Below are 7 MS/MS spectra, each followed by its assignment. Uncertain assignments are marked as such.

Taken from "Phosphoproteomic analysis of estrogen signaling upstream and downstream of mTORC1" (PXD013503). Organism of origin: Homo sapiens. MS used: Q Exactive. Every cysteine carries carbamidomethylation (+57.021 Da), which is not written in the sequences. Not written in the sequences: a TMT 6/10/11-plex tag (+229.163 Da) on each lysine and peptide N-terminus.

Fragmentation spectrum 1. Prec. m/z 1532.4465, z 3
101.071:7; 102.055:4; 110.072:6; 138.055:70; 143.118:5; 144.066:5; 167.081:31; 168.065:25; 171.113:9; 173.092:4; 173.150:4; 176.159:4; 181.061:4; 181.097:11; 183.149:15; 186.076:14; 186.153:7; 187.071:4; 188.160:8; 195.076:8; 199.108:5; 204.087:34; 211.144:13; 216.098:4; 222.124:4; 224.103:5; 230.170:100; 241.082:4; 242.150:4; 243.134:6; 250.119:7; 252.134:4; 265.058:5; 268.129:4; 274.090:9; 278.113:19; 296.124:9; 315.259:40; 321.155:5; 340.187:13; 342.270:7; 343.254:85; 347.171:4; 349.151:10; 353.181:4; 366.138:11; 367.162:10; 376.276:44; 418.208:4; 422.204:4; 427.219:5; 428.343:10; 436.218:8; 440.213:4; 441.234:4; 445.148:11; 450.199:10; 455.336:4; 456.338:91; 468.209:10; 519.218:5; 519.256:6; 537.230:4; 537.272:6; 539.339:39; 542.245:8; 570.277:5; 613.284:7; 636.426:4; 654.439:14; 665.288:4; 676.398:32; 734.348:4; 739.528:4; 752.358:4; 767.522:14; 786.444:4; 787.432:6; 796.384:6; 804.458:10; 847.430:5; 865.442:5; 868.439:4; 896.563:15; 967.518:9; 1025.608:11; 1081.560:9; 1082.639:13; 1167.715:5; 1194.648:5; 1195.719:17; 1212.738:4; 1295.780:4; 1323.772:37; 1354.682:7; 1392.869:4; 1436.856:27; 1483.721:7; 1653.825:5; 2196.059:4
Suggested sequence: no confident match

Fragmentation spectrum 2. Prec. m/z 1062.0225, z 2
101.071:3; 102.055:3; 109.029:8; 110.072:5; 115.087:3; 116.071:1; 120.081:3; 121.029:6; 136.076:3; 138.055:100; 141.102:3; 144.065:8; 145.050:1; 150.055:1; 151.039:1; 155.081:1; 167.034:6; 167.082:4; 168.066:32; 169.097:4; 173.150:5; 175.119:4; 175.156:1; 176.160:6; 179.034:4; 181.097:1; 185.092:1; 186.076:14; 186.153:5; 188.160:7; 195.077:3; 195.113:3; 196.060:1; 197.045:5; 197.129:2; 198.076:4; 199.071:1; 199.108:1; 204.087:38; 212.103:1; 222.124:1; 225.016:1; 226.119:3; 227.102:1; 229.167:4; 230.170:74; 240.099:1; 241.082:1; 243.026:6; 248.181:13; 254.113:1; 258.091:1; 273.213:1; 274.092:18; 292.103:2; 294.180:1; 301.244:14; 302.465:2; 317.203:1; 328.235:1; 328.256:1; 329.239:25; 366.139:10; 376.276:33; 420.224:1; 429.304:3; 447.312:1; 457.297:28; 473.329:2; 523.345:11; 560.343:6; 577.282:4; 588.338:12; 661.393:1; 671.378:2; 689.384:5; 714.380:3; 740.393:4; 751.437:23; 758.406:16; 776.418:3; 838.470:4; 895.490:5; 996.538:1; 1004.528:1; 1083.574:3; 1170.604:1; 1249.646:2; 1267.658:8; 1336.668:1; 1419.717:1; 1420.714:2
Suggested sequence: VQMTS(+79.97)PSSTGSPMFK
Reliability: 98%
Ions assigned: 101.07 = imm. Q, 120.08 = imm. F, 230.17 = tag ion, 301.24 = a1, 329.24 = b1, 376.28 = y1, 429.30 = a2, 457.30 = b2, 523.35 = y2, 560.34 = a3, 588.34 = b3, 661.39 = a4, 671.38 = b4-H2O, 689.38 = b4, 751.44 = y4, 758.41 = b5-H3PO4, 838.47 = y5, 895.49 = y6, 996.54 = y7, 1083.57 = y8, 1170.60 = y9, 1249.65 = y10-H2O, 1267.66 = y10, 1336.67 = y11-H3PO4

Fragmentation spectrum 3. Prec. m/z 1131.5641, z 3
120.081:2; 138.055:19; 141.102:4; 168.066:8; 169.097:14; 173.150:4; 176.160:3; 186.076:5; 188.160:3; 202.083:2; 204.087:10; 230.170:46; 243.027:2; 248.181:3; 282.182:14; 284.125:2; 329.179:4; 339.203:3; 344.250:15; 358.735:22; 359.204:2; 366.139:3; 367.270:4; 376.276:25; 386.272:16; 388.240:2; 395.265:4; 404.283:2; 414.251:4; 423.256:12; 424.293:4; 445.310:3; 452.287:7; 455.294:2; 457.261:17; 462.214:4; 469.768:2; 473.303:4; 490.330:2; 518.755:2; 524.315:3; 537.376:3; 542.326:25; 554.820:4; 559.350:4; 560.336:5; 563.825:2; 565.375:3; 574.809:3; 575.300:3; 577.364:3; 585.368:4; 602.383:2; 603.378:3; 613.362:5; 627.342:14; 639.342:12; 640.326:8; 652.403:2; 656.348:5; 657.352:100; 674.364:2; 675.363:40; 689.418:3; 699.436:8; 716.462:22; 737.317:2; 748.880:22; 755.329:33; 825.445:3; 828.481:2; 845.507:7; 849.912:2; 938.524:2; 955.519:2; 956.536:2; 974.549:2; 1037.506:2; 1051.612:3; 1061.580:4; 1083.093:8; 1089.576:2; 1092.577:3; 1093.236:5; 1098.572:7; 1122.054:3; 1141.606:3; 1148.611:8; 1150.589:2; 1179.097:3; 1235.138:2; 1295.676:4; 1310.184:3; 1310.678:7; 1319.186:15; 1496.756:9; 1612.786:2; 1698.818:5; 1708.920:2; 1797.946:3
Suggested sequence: RSS(+79.97)DPALIGLSTSVSDSNFSSEEPSRK isolated at M+1
Reliability: 60%
Also possible: RS(+79.97)SDPALIGLSTSVSDSNFSSEEPSRK isolated at M+1 (confidence 35%)
Too few site-determining ions to place the modification firmly.
Ions assigned for the first candidate: 120.08 = imm. F, 141.10 = internal PA-CO, 169.10 = internal PA, 202.08 = internal SN, 230.17 = tag ion, 282.18 = internal PAL, 284.13 = internal DPA, 329.18 = b4-H3PO4^2, 358.74 = y4^2, 376.28 = y1, 386.27 = b1, 395.27 = internal PALI, 414.25 = y5-H2O^2, 423.26 = y5^2, 445.31 = a2, 452.29 = internal PALIG, 455.29 = b2-H2O, 462.21 = b6^2, 469.77 = b7-H3PO4^2, 473.30 = b2, 518.76 = b7^2, 542.33 = b3-H3PO4, 554.82 = b9-H3PO4^2, 565.38 = internal PALIGL, 574.81 = y8^2, 575.30 = b8^2, 602.38 = y3-NH3, 603.38 = y3-NH3 13C, 639.34 = y9-H2O^2, 657.35 = b4-H3PO4, 699.44 = y4-NH3, 716.46 = y4, 737.32 = b4-H2O, 748.88 = y11^2, 755.33 = b4, 825.45 = b6-H3PO4, 828.48 = y5-NH3, 845.51 = y5, 849.91 = y13^2, 938.52 = b7-H3PO4, 956.54 = y6-H2O, 974.55 = y6, 1051.61 = b8-H3PO4, 1061.58 = y7, 1098.57 = precursor-H3PO4^3, 1122.05 = y19^2, 1148.61 = y8, 1235.14 = y21^2, 1295.68 = y9, 1310.18 = y23-H2O^2, 1310.68 = y23-NH3^2, 1319.19 = y23^2, 1496.76 = y11, 1698.82 = y13

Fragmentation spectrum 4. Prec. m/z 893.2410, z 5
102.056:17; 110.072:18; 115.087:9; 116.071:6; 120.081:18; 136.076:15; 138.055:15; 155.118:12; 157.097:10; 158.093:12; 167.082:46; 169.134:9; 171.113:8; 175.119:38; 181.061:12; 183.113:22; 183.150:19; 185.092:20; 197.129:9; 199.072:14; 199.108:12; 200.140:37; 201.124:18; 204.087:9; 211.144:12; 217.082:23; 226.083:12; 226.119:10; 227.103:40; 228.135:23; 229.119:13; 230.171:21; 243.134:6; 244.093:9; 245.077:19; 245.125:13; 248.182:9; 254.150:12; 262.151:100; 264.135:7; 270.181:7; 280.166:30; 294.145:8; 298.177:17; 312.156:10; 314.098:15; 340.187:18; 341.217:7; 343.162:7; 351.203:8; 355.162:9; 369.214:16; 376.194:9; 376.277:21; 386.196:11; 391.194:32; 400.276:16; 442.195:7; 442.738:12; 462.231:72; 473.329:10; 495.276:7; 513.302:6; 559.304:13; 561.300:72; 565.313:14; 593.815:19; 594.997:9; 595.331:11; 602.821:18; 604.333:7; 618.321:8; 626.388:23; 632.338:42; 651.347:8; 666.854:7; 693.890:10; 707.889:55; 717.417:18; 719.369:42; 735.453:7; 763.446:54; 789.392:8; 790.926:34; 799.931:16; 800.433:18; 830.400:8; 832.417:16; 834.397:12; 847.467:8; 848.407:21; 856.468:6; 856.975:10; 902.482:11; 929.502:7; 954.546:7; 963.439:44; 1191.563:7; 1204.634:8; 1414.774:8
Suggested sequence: not identified

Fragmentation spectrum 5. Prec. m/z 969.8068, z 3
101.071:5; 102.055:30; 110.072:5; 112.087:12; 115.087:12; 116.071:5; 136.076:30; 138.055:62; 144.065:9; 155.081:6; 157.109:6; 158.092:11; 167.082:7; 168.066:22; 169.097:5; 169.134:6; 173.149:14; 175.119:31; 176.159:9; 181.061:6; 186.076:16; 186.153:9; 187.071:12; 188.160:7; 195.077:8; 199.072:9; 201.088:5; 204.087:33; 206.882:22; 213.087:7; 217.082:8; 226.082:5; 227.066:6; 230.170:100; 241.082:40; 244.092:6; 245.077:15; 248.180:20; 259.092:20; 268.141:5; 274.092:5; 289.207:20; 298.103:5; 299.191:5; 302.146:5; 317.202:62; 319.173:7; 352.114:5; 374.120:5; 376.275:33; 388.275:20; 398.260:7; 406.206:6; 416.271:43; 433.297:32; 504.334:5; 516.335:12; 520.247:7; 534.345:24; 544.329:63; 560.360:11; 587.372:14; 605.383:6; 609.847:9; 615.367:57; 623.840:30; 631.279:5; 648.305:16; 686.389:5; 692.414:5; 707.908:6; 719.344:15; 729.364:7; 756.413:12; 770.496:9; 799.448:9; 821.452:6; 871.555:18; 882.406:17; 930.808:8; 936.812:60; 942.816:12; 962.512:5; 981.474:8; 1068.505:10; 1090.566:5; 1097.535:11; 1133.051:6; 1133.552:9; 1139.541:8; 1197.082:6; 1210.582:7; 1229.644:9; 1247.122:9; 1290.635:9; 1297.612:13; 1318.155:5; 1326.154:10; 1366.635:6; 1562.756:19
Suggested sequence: SVQAPSYGARPVS(+79.97)SAASVYAGAGGSGSR isolated at M+1
Reliability: 98%
Ions assigned: 101.07 = imm. Q, 112.09 = imm. R-NH3, 136.08 = imm. Y, 157.11 = y1-H2O, 158.09 = y1-NH3, 169.10 = internal AP, 175.12 = y1, 230.17 = tag ion, 289.21 = a1, 302.15 = y3-NH3, 317.20 = b1, 319.17 = y3, 388.28 = a2, 398.26 = b2-H2O, 406.21 = y4, 416.27 = b2, 516.34 = a3, 520.25 = y6, 544.33 = b3, 587.37 = a4, 615.37 = b4, 623.84 = b10^2, 631.28 = y8-NH3, 648.31 = y8, 719.34 = y9, 756.41 = b13-H3PO4^2, 799.45 = b6, 882.41 = y10, 936.81 = precursor-H3PO4^3, 962.51 = b7, 981.47 = y11, 1068.51 = y12, 1090.57 = b9, 1097.54 = y24-H3PO4^2, 1133.05 = y25-H3PO4^2, 1133.55 = y25-H3PO4^2 13C, 1139.54 = y13, 1197.08 = y26-H3PO4^2, 1210.58 = y14, 1229.64 = b10-NH3, 1297.61 = y15, 1366.64 = b27^2, 1562.76 = y18-H3PO4

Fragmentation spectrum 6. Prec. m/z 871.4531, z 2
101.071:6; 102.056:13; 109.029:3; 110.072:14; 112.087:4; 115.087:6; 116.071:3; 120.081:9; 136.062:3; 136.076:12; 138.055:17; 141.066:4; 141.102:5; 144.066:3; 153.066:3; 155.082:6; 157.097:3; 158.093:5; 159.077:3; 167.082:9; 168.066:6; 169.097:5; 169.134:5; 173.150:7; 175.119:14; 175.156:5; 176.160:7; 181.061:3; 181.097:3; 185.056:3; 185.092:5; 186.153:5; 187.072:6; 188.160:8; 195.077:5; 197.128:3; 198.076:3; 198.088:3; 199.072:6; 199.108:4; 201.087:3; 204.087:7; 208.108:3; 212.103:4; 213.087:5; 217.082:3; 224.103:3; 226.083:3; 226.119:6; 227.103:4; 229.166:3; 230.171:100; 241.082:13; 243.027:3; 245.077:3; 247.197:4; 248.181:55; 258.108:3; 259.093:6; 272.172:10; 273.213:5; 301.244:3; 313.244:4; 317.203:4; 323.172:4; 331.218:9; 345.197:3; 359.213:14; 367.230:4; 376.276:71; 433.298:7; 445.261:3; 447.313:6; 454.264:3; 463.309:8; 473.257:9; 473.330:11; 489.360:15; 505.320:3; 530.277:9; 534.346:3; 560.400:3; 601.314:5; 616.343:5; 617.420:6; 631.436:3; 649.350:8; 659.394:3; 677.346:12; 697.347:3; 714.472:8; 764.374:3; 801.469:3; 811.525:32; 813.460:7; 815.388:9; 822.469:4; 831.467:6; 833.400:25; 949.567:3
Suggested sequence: ENGFSS(+79.97)PPQIK
Reliability: 95%
Ions assigned: 101.07 = imm. Q, 102.06 = imm. E, 120.08 = imm. F, 230.17 = tag ion, 323.17 = internal PPQ, 331.22 = a1, 359.21 = b1, 376.28 = y1, 445.26 = a2, 473.26 = b2, 489.36 = y2, 530.28 = b3, 617.42 = y3, 649.35 = a4, 677.35 = b4, 714.47 = y4, 764.37 = b5, 811.53 = y5, 822.47 = precursor-H3PO4^2, 833.40 = b6-H3PO4

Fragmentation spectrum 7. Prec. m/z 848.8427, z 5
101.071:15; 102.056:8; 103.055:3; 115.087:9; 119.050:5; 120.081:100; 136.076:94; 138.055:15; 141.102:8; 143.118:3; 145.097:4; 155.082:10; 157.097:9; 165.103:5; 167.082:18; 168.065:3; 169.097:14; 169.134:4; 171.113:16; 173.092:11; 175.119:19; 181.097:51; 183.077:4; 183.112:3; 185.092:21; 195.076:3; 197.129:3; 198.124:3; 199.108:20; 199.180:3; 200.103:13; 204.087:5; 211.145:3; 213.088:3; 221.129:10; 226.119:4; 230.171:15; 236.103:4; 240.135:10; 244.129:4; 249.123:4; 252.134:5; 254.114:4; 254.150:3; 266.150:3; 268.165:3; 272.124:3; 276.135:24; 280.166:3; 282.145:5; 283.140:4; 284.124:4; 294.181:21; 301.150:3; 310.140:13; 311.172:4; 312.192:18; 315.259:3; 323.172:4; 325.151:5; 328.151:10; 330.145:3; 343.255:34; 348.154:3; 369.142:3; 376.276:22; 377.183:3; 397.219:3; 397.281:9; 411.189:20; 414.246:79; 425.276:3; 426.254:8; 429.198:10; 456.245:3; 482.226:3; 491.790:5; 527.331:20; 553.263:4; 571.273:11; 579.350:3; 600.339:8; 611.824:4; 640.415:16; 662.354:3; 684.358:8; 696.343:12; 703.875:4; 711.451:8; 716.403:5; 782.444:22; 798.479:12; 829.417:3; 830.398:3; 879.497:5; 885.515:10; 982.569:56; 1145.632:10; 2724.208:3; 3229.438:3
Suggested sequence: none found